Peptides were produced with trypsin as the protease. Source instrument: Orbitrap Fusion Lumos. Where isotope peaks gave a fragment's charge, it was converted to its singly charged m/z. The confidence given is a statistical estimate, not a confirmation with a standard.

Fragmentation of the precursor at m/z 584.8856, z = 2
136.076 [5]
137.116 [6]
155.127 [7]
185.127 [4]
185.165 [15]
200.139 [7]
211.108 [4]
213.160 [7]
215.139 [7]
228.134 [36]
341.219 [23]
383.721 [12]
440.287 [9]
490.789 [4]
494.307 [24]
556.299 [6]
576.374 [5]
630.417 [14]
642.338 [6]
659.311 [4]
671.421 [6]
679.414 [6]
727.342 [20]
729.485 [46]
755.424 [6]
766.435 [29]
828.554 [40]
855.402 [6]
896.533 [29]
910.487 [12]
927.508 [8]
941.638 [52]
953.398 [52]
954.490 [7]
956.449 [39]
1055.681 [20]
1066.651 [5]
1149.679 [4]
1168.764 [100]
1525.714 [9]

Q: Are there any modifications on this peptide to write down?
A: Yes, namely a heavy SILAC label on K6 and a heavy SILAC label on K10.

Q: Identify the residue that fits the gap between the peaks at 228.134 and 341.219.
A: It works out to 113.085, which fits leucine or isoleucine (L/I) (residue mass 113.084).

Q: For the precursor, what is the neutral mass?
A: Multiplying (m/z − 1.00728) by 2 gives a neutral mass of 1167.757 Da.

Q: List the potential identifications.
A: LNLVVK[Label:13C(6)15N(2)]PLEK[Label:13C(6)15N(2)] (confidence 99%)

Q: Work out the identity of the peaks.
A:
155.127,y1
494.307,y4
630.417,y5
729.485,y6
828.554,y7
941.638,y8
1055.681,y9
228.134,b2
341.219,b3
440.287,b4
137.116,y1-18
211.108,b2-17
200.139,a2
576.374,prec-17^2
1168.764,prec
185.165,internal LV-28
213.160,internal LV

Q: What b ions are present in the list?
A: b2, b3 and b4.

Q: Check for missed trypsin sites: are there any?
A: The peptide contains none.

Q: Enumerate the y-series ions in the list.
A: y1, y4, y5, y6, y7, y8 and y9.

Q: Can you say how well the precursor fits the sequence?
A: Compared with the calculated m/z (584.8854), the error amounts to +0.4 ppm.